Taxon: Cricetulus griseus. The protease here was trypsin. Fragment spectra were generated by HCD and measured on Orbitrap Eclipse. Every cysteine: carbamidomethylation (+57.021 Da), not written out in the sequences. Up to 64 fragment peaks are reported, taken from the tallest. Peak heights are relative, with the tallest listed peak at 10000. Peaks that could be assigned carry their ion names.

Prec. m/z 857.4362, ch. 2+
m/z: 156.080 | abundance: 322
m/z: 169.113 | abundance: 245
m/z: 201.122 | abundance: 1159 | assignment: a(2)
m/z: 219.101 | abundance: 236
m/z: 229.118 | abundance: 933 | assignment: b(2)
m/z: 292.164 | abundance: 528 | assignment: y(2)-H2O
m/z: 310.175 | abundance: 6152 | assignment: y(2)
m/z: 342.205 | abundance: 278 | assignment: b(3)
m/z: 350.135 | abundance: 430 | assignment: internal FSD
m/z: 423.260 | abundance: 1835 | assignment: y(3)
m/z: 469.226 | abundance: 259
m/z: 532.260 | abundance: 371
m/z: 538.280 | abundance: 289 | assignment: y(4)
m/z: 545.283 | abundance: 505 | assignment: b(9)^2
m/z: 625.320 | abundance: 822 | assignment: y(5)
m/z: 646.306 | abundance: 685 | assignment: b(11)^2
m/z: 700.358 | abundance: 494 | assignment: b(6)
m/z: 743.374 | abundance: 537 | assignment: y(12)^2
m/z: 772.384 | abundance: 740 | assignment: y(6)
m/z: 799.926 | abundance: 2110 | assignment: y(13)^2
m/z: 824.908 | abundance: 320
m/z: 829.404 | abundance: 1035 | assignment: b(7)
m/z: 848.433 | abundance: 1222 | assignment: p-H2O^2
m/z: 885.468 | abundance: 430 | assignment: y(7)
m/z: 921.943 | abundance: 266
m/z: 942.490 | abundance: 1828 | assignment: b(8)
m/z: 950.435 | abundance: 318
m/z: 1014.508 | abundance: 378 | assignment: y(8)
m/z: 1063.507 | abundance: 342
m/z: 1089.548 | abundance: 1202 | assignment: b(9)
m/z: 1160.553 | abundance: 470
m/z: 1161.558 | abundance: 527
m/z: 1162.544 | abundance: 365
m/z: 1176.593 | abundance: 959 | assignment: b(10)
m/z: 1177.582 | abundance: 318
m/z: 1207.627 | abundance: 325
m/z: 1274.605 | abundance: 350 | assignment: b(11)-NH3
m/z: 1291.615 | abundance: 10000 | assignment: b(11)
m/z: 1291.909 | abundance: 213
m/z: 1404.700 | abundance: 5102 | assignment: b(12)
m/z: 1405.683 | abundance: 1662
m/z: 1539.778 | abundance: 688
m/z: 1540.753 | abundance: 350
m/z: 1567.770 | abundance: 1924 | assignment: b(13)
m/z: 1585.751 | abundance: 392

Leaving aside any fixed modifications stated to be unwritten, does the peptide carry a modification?
Modifications to report: none.

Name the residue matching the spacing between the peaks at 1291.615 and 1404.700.
The interval measures 113.085 and matches leucine or isoleucine (L/I), residue mass 113.084.

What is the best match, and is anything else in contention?
DIISRDELFSDIYK, 0.99

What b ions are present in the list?
b2, b3, b6, b7, b8, b9, b10, b11, b12 and b13.

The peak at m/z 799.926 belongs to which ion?
Identity of m/z 799.926: y(13)^2 - the last 13 residues (IISRDELFSDIYK), charge 2+.

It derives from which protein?
Translationally-controlled tumor protein (Tpt1, A0A8C2MTK2), residues 6 to 19.